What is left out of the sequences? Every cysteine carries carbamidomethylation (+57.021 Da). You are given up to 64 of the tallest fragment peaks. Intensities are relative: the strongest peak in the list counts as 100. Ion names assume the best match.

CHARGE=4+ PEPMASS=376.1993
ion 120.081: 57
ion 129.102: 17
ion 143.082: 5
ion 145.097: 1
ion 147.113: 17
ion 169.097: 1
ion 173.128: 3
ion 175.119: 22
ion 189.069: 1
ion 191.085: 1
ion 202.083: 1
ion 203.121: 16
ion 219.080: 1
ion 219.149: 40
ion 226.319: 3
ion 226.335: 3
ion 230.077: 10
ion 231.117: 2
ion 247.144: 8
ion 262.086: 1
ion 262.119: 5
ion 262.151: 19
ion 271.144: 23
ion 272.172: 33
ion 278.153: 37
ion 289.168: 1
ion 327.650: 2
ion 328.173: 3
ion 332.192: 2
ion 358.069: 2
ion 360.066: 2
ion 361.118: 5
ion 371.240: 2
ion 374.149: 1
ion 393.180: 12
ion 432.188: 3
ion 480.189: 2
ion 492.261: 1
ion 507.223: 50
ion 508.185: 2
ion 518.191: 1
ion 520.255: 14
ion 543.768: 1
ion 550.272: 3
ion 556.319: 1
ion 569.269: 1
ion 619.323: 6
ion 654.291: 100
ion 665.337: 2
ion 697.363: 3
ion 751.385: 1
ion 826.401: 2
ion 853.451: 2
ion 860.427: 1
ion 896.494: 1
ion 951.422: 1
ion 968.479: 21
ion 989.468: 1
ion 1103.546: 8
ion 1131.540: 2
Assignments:
b2	143.08
y1	175.12
y2	272.17
y3	371.24
b5	556.32
b8	853.45
b9	968.48
a10	1103.55
b10	1131.54
Peptide call: AAEKRPAEDYVPR (0.90)
Formula: C65H104N20O21; Theoretical neutral mass: 1500.7685 Da; Precursor error: -0.3 ppm; Intensity explained: 16%; Bond coverage: 7 of 12; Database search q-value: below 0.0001

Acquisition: The origin of the sample is Rattus norvegicus. Experimental condition: strain: Brown Norway; material: visual cortex; treatment: orchiectomy. The protease here was trypsin. The instrument used was Orbitrap Exploris 480.